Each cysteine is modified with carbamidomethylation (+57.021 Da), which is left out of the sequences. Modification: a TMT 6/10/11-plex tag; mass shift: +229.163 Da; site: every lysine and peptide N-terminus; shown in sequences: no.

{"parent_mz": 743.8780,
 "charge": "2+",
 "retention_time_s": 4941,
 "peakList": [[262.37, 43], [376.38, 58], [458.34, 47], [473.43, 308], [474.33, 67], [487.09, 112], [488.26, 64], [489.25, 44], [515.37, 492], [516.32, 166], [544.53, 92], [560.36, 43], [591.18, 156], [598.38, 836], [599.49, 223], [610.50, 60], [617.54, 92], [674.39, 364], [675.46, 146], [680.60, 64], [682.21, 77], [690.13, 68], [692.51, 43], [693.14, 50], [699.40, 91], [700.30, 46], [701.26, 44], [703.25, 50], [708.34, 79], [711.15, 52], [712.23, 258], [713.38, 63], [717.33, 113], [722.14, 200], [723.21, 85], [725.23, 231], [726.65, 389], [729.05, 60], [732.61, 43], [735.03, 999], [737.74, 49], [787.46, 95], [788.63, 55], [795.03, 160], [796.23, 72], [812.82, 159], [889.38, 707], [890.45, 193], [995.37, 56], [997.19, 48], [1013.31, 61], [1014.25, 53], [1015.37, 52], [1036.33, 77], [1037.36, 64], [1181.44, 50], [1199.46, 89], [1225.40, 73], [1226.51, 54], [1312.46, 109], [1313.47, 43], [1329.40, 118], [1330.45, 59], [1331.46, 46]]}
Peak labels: y4 (598.38), b5 (717.33), b7 (889.38), b8 (1036.33), b9 (1199.46), b10 (1312.46), b5-H2O (699.40), b9-H2O (1181.44), precursor-H2O^2+ (735.03), y4 isotope (599.49), b7 isotope (890.45), b8 isotope (1037.36), b10 isotope (1313.47)
Sequence: SGNTQGDFYIR
Conf.: very high
Lower-ranked matches: none in contention
Calculated mass: 1485.7415 Da; Mass error: -0.0 ppm; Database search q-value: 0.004; From protein: EGF-containing fibulin-like extracellular matrix protein 2 (Efemp2, Q9WVJ9); Protein's organism: Mus musculus

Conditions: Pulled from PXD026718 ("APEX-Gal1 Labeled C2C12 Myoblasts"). Sample organism: Mus musculus. Enzyme used for proteolysis: trypsin. Spectra were acquired by CID fragmentation; the instrument was Orbitrap Fusion. The fragment scans are low resolution (about ±0.5 m/z).